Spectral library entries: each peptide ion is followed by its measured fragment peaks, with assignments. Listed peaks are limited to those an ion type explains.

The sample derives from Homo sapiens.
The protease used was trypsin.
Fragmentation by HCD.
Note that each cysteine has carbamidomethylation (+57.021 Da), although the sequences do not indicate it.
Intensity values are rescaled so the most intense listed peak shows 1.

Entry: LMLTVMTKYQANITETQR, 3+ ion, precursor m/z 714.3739
217.137=1.00 (a2)
245.131=0.88 (b2)
1223.594=0.74 (y10)
792.402=0.71 (y13²⁺)
634.317=0.71 (y5)
932.473=0.60 (y8)
949.486=0.59 (y16²⁺ iso1)
892.449=0.50 (y15²⁺)
1060.533=0.44 (y9)
861.441=0.43 (y7)
136.075=0.41 (imm(Y))
948.992=0.35 (y16²⁺)
175.119=0.19 (y1)
459.262=0.16 (b4)
726.875=0.16 (y12²⁺)
676.351=0.15 (y11²⁺)
841.925=0.14 (y14²⁺)
404.225=0.13 (y3)
940.471=0.12 (y16-NH3²⁺)
533.268=0.12 (y4)
P(correct): 0.99

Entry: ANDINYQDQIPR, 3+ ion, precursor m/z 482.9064
628.344=1.00 (y5)
136.076=0.93 (imm(Y))
272.173=0.81 (y2)
513.317=0.62 (y4)
301.115=0.61 (b3)
175.120=0.40 (y1)
385.258=0.34 (y3)
756.405=0.28 (y6)
528.243=0.25 (b5)
496.292=0.23 (y4-NH3)
739.379=0.23 (y6-NH3)
186.088=0.20 (b2)
255.146=0.19 (y2-NH3)
343.163=0.18 (internal-NDI)
414.199=0.17 (b4)
611.315=0.16 (y5-NH3)
357.178=0.12 (internal-DQI)
169.061=0.11 (b2-NH3)
919.470=0.11 (y7)
P(correct): 0.99

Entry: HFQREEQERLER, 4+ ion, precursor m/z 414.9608
110.072=1.00 (imm(H))
507.259=0.25 (y11³⁺)
175.119=0.24 (y1)
120.081=0.24 (imm(F))
102.055=0.17 (imm(E))
112.087=0.09 (imm(R-NH3))
101.071=0.08 (imm(Q))
158.092=0.05 (y1-NH3)
417.247=0.04 (y3)
480.250=0.04 (y7²⁺)
285.134=0.03 (b2)
304.162=0.03 (y2)
257.140=0.03 (a2)
544.771=0.03 (y8²⁺)
157.109=0.02 (y1-H2O)
P(correct): 0.99

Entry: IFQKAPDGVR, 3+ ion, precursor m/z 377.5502
86.097=1.00 (imm(L/I))
120.081=0.50 (imm(F))
543.288=0.38 (y5)
614.326=0.33 (y6)
742.420=0.27 (y7)
331.209=0.23 (y3)
84.081=0.22 (imm(K-NH3))
426.738=0.21 (y8-H2O²⁺)
175.119=0.17 (y1)
233.165=0.15 (a2)
276.134=0.12 (internal-FQ)
509.279=0.09 (y9²⁺)
371.715=0.07 (y7²⁺)
272.147=0.07 (y5²⁺)
84.045=0.07 (imm(Q-NH3))
475.265=0.06 (internal-FQKA)
446.235=0.06 (y4)
328.199=0.05 (internal-QKA)
101.072=0.05 (imm(Q))
261.158=0.03 (b2)
363.199=0.02 (y7-NH3²⁺)
435.744=0.02 (y8²⁺)
112.087=0.02 (imm(R-NH3))
169.097=0.01 (internal-AP)
404.229=0.01 (internal-FQK)
257.161=0.01 (y2-NH3)
248.139=0.01 (internal-FQ-CO)
P(correct): 0.99